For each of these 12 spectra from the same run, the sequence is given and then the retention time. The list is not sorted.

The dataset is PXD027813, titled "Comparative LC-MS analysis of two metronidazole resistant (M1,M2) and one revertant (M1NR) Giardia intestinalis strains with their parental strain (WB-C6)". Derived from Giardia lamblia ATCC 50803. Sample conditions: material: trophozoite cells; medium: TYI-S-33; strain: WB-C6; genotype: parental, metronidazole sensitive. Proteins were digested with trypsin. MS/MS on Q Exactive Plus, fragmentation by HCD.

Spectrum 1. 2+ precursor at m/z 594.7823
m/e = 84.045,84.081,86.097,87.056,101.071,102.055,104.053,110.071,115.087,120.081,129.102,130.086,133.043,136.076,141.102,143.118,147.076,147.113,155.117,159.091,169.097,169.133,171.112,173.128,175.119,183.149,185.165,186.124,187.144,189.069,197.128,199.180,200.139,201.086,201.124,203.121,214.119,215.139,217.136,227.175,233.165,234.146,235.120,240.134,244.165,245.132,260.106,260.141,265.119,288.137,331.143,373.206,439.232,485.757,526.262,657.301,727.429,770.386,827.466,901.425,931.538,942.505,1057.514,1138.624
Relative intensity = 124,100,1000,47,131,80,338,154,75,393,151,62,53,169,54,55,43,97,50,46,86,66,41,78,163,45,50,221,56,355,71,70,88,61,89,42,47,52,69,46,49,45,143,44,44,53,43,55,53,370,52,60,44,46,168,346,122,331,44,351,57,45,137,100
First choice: MGVMLMSTYR
Est. probability: 99%
Peak identities: y1 +R (175.119); y3 +TY (439.232); y4 +S (526.262); y5 +M (657.301); y6 +L (770.386); y7 +M (901.425); y9 +GV (1057.514); b2 +MG (189.069); b3 +V (288.137); a3 (260.141); internal ML-CO (217.136); internal ML (245.132); internal TY (265.119); L/I immonium (86.097); M immonium (104.053); Y immonium (136.076)
tR = 67.8 min

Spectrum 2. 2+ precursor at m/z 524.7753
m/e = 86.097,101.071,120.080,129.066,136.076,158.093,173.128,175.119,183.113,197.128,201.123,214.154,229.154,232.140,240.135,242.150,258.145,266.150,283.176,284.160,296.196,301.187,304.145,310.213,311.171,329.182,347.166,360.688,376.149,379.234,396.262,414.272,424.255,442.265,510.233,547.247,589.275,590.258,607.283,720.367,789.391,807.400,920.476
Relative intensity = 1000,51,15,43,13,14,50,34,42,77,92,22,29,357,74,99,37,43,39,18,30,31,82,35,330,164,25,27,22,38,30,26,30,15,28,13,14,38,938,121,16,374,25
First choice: GAISLPYDGR
Est. probability: 99%
Peak identities: y1 +R (175.119); y2 +G (232.140); y3 +D (347.166); y4 +Y (510.233); y5 +P (607.283); y5++ (304.145); y6 +L (720.367); y6++ (360.688); y7 +S (807.400); y8 +I (920.476); b2 +GA (129.066); b3 +I (242.150); b4 +S (329.182); b5 +L (442.265); y1-NH3 (158.093); y5-H2O (589.275); y5-NH3 (590.258); y7-H2O (789.391); b4-H2O (311.171); b5-H2O (424.255); a2 (101.071); a3 (214.154); a4 (301.187); a5 (414.272); internal IS-CO (173.128); internal IS-H2O (183.113); internal IS (201.123); internal PYD (376.149); L/I immonium (86.097); Y immonium (136.076)
tR = 55.7 min

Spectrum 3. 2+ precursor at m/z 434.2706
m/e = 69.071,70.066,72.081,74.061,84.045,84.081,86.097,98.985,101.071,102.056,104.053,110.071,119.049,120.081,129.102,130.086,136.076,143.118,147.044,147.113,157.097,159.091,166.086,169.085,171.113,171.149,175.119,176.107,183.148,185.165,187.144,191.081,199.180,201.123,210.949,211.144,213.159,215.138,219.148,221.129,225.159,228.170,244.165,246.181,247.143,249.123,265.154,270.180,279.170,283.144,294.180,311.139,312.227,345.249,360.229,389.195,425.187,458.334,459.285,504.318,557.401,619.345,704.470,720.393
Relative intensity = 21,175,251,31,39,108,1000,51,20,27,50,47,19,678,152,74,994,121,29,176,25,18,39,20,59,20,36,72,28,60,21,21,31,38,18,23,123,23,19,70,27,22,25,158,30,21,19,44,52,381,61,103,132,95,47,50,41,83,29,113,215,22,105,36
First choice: YFVIVVK
Est. probability: 99%
Peak identities: y1 +K (147.113); y2 +V (246.181); y3 +V (345.249); y4 +I (458.334); y5 +V (557.401); y6 +F (704.470); b2 +YF (311.139); y1-H2O (129.102); y1-NH3 (130.086); y2-H2O (228.170); a2 (283.144); internal VI-CO (185.165); internal VI (213.159); internal FV-CO (219.148); internal FV (247.143); internal VIV (312.227); internal FVI (360.229); V immonium (72.081); K-NH3 immonium (84.081); L/I immonium (86.097); F immonium (120.081); Y immonium (136.076)
tR = 63.7 min

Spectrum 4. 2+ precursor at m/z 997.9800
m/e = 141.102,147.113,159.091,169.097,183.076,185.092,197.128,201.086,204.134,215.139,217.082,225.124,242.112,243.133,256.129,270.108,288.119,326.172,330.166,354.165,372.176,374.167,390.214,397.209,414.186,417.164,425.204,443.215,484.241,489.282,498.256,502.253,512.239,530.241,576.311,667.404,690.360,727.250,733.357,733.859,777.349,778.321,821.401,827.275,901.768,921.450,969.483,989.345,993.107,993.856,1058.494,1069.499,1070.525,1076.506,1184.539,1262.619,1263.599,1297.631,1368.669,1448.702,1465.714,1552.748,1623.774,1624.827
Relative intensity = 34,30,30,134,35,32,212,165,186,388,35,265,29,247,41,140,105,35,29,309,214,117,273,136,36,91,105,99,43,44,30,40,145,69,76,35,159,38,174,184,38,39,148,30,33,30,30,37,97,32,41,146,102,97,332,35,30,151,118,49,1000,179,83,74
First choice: EIEASPAIDTFMNSVWGK
Est. probability: 99%
Peak identities: y1 +K (147.113); y2 +G (204.134); y3 +W (390.214); y4 +V (489.282); y5 +S (576.311); y6 +N (690.360); y7 +M (821.401); y9 +TF (1069.499); y10 +D (1184.539); y11 +I (1297.631); y12 +A (1368.669); y13 +P (1465.714); y13++ (733.357); y14 +S (1552.748); y15 +A (1623.774); b2 +EI (243.133); b3 +E (372.176); b4 +A (443.215); b5 +S (530.241); y13-NH3 (1448.702); b2-H2O (225.124); b3-H2O (354.165); b4-H2O (425.204); b5-H2O (512.239); a2 (215.139); a5 (502.253); internal PA-CO (141.102); internal PA (169.097); internal EA-H2O (183.076); internal SP (185.092); internal EA (201.086); internal DT (217.082); internal ASP (256.129); internal EAS-H2O (270.108); internal EAS (288.119); internal IDT (330.166); internal PAID (397.209); internal PAIDT (498.256); W immonium (159.091); y13++ iso1 (733.859)
tR = 111.8 min

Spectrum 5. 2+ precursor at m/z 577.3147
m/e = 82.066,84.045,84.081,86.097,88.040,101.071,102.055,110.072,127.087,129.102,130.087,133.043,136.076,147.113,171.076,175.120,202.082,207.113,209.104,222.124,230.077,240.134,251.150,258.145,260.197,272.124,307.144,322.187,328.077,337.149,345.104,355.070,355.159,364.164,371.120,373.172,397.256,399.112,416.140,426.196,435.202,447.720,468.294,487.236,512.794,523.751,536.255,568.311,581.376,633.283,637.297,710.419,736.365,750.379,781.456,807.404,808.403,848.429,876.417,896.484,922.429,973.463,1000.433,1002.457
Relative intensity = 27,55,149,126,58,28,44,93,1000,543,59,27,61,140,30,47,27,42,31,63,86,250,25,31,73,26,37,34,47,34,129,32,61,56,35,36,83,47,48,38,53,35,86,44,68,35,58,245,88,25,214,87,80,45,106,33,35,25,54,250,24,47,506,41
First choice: EKDAEIAHLK
Est. probability: 99%
Peak identities: y1 +K (147.113); y2 +L (260.197); y3 +H (397.256); y4 +A (468.294); y5 +I (581.376); y6 +E (710.419); y7 +A (781.456); y8 +D (896.484); y9++ +K (512.794); b2 +EK (258.145); b3 +D (373.172); b8++ (447.720); y1-H2O (129.102); y1-NH3 (130.087); b2-H2O (240.134); b3-H2O (355.159); b4-H2O (426.196); b8-H2O (876.417); a1 (102.055); precursor-H2O++ (568.311); internal IAH (322.187); E-H2O immonium (84.045); K-NH3 immonium (84.081); L/I immonium (86.097); D immonium (88.040); H immonium (110.072)
tR = 16.8 min

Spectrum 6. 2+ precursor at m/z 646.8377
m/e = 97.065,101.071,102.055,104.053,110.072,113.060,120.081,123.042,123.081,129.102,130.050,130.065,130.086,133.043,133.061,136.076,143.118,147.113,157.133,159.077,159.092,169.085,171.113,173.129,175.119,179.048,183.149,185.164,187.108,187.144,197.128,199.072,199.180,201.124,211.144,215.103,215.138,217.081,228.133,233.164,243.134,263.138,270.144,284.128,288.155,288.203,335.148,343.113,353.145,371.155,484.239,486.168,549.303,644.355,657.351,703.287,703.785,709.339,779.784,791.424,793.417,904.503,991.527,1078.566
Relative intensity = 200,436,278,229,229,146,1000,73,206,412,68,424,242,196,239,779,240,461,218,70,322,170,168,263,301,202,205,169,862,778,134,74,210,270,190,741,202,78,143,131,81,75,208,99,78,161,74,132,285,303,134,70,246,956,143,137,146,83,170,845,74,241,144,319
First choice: DVSSIFPLVC(+57.02)R
Est. probability: 99%
Peak identities: y1 +R (175.119); y2 +C(+57.02) (335.148); y5 +PLV (644.355); y6 +F (791.424); y7 +I (904.503); y8 +S (991.527); y9 +S (1078.566); b2 +DV (215.103); b3-H2O (284.128); b4-H2O (371.155); b5-H2O (484.239); a2 (187.108); internal SSI-H2O (270.144); internal SSI (288.155); F immonium (120.081); C(cam) immonium (133.043)
tR = 91.6 min

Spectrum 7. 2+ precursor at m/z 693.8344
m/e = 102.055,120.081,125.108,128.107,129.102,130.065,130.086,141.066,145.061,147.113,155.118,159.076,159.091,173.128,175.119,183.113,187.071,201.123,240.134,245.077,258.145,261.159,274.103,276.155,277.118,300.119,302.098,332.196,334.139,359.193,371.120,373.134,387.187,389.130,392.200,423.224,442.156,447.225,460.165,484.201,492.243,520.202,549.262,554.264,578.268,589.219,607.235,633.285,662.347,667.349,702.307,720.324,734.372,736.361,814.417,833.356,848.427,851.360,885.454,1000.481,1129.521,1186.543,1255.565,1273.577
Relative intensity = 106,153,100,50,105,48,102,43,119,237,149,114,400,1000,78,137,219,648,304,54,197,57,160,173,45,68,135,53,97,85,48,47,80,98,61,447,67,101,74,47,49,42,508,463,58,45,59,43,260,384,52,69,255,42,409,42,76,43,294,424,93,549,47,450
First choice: LSGEDAFLMFEK
Est. probability: 99%
Peak identities: y1 +K (147.113); y2 +E (276.155); y3 +F (423.224); y4 +M (554.264); y5 +L (667.349); y6 +F (814.417); y7 +A (885.454); y8 +D (1000.481); y9 +E (1129.521); y10 +G (1186.543); y11 +S (1273.577); b2 +LS (201.123); b3 +G (258.145); b4 +E (387.187); b7 +DAF (720.324); y1-H2O (129.102); y1-NH3 (130.086); y11-H2O (1255.565); b2-H2O (183.113); b3-H2O (240.134); b5-H2O (484.201); b7-H2O (702.307); a2 (173.128); a4 (359.193); internal SG (145.061); internal GE-CO (159.076); internal GE (187.071); internal ED (245.077); internal FL (261.159); internal SGE (274.103); internal FE (277.118); internal GED (302.098); internal AFL (332.196); internal DAF (334.139); internal GEDA (373.134); internal SGED (389.130); internal FLM (392.200); internal DAFL (447.225); E immonium (102.055); F immonium (120.081)
tR = 90.2 min

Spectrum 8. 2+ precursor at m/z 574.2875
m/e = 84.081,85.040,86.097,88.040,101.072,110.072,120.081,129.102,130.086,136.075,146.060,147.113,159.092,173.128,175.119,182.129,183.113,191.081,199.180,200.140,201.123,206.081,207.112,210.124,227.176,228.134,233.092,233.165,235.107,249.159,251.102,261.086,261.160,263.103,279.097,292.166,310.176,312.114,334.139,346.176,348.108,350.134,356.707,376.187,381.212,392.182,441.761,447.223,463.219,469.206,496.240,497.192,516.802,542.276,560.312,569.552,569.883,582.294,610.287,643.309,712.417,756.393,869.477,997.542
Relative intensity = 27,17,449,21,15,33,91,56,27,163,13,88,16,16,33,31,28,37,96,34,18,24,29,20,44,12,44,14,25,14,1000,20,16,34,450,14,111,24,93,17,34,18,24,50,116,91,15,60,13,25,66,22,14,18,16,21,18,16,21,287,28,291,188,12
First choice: DYLIFDAYK
Est. probability: 99%
Peak identities: y1 +K (147.113); y2 +Y (310.176); y3 +A (381.212); y4 +D (496.240); y5 +F (643.309); y6 +I (756.393); y7 +L (869.477); b2 +DY (279.097); b3 +L (392.182); y1-H2O (129.102); y1-NH3 (130.086); y2-H2O (292.166); b2-H2O (261.086); a1 (88.040); a2 (251.102); internal LI-CO (199.180); internal AY-CO (207.112); internal LI (227.176); internal IF-CO (233.165); internal AY (235.107); internal IF (261.160); internal FD (263.103); internal FDA (334.139); internal DAY (350.134); internal IFD (376.187); internal IFDA (447.223); K-NH3 immonium (84.081); L/I immonium (86.097); F immonium (120.081); Y immonium (136.075)
tR = 87.7 min

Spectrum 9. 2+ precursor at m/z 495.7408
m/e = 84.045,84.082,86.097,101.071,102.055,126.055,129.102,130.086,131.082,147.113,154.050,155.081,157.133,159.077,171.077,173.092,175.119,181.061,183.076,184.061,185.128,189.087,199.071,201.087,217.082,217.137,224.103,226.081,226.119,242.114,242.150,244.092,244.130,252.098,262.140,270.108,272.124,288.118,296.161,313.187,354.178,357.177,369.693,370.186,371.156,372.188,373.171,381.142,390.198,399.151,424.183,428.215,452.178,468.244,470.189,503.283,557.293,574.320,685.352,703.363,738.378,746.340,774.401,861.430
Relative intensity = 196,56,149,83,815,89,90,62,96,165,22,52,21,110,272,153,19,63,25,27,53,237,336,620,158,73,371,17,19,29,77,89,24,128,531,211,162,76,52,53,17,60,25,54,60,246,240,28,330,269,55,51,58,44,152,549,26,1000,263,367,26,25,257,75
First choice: ESAEALQDK
Est. probability: 99%
Peak identities: y1 +K (147.113); y2 +D (262.140); y3 +Q (390.198); y4 +L (503.283); y5 +A (574.320); y6 +E (703.363); y7 +A (774.401); y8 +S (861.430); b2 +ES (217.082); b3 +A (288.118); y1-H2O (129.102); y1-NH3 (130.086); y2-H2O (244.130); y3-H2O (372.188); y3-NH3 (373.171); y5-NH3 (557.293); y6-H2O (685.352); b2-H2O (199.071); b3-H2O (270.108); b4-H2O (399.151); b5-H2O (470.189); a1 (102.055); a2 (189.087); internal SA-CO (131.082); internal AL-CO (157.133); internal SA (159.077); internal AE-CO (173.092); internal AE-H2O (183.076); internal AL (185.128); internal AE (201.087); internal LQ (242.150); internal QD (244.092); internal AEA (272.124); internal ALQ (313.187); internal LQD (357.177); internal ALQD (428.215); E-H2O immonium (84.045); K-NH3 immonium (84.082); L/I immonium (86.097); Q immonium (101.071)
tR = 16.4 min

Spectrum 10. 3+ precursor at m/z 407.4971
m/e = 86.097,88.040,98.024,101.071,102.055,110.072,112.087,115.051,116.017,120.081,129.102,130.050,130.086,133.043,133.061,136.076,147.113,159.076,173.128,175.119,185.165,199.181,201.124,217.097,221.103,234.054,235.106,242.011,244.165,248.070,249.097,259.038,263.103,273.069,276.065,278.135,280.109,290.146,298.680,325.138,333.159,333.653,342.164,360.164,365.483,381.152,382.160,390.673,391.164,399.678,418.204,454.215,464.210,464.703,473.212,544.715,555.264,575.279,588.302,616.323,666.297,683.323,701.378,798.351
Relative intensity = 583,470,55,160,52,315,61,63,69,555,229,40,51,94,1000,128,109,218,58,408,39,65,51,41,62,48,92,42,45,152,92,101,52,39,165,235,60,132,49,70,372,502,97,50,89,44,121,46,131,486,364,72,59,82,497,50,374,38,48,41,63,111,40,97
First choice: DC(+57.02)FDQHQDR
Est. probability: 99%
Peak identities: y1 +R (175.119); y2 +D (290.146); y3 +Q (418.204); y4 +H (555.264); y4++ (278.135); y5 +Q (683.323); y5++ (342.164); y6 +D (798.351); y6++ (399.678); y7++ +F (473.212); b2 +DC(+57.02) (276.065); y5-NH3 (666.297); y5-H2O++ (333.159); y5-NH3++ (333.653); y6-H2O++ (390.673); y6-NH3++ (391.164); y7-H2O++ (464.210); y7-NH3++ (464.703); y8-NH3++ (544.715); a1 (88.040); a2 (248.070); internal FD-CO (235.106); internal FD (263.103); internal DQH (381.152); Q immonium (101.071); H immonium (110.072); R-NH3 immonium (112.087); F immonium (120.081); C(cam) immonium (133.043)
tR = 16.0 min

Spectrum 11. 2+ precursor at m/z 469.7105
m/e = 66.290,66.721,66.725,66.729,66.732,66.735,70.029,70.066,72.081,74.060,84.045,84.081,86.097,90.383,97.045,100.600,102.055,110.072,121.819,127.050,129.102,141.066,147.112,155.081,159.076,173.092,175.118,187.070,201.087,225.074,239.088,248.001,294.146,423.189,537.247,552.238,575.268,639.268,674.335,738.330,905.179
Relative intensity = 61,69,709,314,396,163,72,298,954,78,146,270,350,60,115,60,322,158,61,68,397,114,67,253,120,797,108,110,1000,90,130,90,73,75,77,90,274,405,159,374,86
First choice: AEVSEEM(+15.99)K
Est. probability: 99%
Peak identities: y1 +K (147.112); y2 +M(+15.99) (294.146); y3 +E (423.189); y4 +E (552.238); y5 +S (639.268); y6 +V (738.330); b2 +AE (201.087); y1-H2O (129.102); y5-CH4SO (575.268); y6-CH4SO (674.335); a2 (173.092); V immonium (72.081); E-H2O immonium (84.045); K-NH3 immonium (84.081); E immonium (102.055)
tR = 7.0 min

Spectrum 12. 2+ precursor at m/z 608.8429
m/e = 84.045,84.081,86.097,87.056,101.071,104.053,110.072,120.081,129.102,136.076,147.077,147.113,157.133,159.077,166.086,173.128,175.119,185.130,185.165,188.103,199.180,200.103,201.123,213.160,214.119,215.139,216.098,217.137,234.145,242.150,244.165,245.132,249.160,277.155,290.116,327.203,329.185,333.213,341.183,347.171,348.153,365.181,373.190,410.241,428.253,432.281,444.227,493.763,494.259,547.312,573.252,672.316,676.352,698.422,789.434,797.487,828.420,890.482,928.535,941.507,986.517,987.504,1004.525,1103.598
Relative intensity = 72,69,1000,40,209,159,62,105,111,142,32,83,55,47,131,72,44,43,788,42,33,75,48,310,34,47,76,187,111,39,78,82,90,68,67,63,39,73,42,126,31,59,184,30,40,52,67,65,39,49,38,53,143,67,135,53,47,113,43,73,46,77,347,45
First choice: IVNTLEDVVSK
Est. probability: 99%
Peak identities: y1 +K (147.113); y2 +S (234.145); y3 +V (333.213); y4 +V (432.281); y5 +D (547.312); y6 +E (676.352); y7 +L (789.434); y8 +T (890.482); y9 +N (1004.525); y10 +V (1103.598); b2 +IV (213.160); b3 +N (327.203); b4 +T (428.253); y1-H2O (129.102); y9-H2O (986.517); y9-NH3 (987.504); y9-H2O++ (493.763); b4-H2O (410.241); a2 (185.165); internal NT-CO (188.103); internal VN (214.119); internal TL (215.139); internal NT (216.098); E-H2O immonium (84.045); K-NH3 immonium (84.081); L/I immonium (86.097); N immonium (87.056)
tR = 59.4 min